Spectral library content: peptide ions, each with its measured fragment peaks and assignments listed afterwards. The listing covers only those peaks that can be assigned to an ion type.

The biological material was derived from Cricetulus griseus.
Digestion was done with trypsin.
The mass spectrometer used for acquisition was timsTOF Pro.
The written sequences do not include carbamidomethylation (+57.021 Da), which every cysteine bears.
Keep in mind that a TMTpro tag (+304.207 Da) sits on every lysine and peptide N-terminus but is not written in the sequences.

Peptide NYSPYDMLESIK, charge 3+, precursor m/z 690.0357
136.077	50 "imm Y"
157.098	4 "internal SP-CO"
185.093	2 "internal SP"
215.141	3 "internal LE-CO"
233.130	14 "internal PY-CO"
243.135	2 "internal LE"
261.124	2 "internal PY"
305.216	5 "whole tag"
376.152	32 "internal PYD"
419.258	15 "b1"
451.320	39 "y1"
463.182	4 "internal SPYD"
507.190	2 "internal PYDM"
554.327	8 "a2"
564.403	18 "y2"
582.319	29 "b2"
633.424	2 "y3-H2O"
641.356	10 "a3"
669.351	100 "b3"
749.315	1 "internal PYDMLE"
762.466	8 "y4-H2O"
780.477	33 "y4"
893.562	9 "y5"
901.474	5 "a5"
929.468	7 "b5"
1044.496	62 "b6"
1139.624	1 "y7"
1147.542	3 "a7"
1175.536	14 "b7"
Confidence in the match: confident